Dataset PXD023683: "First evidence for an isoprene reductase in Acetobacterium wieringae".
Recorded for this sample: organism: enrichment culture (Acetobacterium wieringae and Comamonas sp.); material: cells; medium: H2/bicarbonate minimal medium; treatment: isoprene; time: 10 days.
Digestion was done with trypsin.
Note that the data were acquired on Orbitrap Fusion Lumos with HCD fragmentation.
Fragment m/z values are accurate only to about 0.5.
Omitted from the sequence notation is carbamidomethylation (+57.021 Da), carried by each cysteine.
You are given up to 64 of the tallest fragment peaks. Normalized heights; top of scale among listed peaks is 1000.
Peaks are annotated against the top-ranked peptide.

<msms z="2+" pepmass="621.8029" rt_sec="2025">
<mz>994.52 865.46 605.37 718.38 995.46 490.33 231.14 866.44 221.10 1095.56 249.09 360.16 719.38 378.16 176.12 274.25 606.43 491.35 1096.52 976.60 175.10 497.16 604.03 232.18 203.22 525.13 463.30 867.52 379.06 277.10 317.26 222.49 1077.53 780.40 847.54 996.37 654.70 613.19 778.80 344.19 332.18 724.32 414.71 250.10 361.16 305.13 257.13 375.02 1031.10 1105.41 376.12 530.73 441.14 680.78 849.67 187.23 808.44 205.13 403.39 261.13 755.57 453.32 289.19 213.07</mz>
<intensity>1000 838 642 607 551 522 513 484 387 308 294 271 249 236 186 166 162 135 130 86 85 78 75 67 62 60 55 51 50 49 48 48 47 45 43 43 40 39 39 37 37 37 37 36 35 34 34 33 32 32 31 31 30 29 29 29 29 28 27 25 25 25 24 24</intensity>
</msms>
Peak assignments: 175.10 = y1 | 274.25 = y2 | 403.39 = y3 | 490.33 = y4 | 605.37 = y5 | 718.38 = y6 | 865.46 = y7 | 994.52 = y8 | 1095.56 = y9 | 249.09 = b2 | 378.16 = b3 | 525.13 = b4 | 257.13 = y2-NH3 | 847.54 = y7-H2O | 1077.53 = y9-H2O | 231.14 = b2-H2O | 360.16 = b3-H2O | 221.10 = a2 | 497.16 = a4 | 379.06 = b3 iso1 | 491.35 = y4 iso1 | 606.43 = y5 iso1 | 719.38 = y6 iso1 | 866.44 = y7 iso1 | 995.46 = y8 iso1 | 1096.52 = y9 iso1
Peptide candidates:
1) FTEFLDSEVR 0.99
Molecular formula: C56H83N13O19
Theoretical neutral mass: 1241.5928 Da
Precursor mass error: -1.3 ppm
Explained intensity: 83%
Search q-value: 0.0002
Residues the ladder does not order: none